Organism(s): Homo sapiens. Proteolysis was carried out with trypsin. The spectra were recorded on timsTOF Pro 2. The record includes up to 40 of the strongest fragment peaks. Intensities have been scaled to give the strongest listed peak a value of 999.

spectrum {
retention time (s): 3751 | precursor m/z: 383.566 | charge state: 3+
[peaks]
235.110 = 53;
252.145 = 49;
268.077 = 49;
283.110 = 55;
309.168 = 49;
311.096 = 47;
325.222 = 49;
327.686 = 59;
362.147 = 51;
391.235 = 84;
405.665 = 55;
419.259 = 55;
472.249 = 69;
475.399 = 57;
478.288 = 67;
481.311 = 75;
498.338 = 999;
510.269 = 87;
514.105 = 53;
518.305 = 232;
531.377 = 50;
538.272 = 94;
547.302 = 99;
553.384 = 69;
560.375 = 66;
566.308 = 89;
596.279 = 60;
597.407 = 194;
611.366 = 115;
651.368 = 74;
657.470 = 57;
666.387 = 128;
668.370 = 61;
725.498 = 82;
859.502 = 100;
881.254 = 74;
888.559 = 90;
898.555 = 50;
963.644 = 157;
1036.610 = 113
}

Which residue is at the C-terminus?
R (arginine).

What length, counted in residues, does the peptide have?
The peptide is 9 residues long.

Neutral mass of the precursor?
The m/z less the proton mass (1.00728), all multiplied by 3, is 1147.676 Da.

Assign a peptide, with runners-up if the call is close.
IM(ox)YKVPLIR
Assignment confidence: almost certain

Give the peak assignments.
int(KVP) at 325.22; int(YKV) at 391.24; y4-NH3+ at 481.31; y4+ at 498.34; y8++ at 518.31; y5+ at 597.41; y6+ at 725.50; y7+ at 888.56

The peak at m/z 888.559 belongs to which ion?
m/z 888.559 is identified as y7+, representing the last 7 residues (YKVPLIR), charge 1+.

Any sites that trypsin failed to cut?
After K4; 1 in total.

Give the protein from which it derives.
Pepsin A-4 (PGA4, P0DJD7), residues 16 to 24; the same sequence is also encoded elsewhere (other genes: 2).

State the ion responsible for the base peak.
m/z 498.338 is y4+: the last 4 residues (PLIR), charge 1+.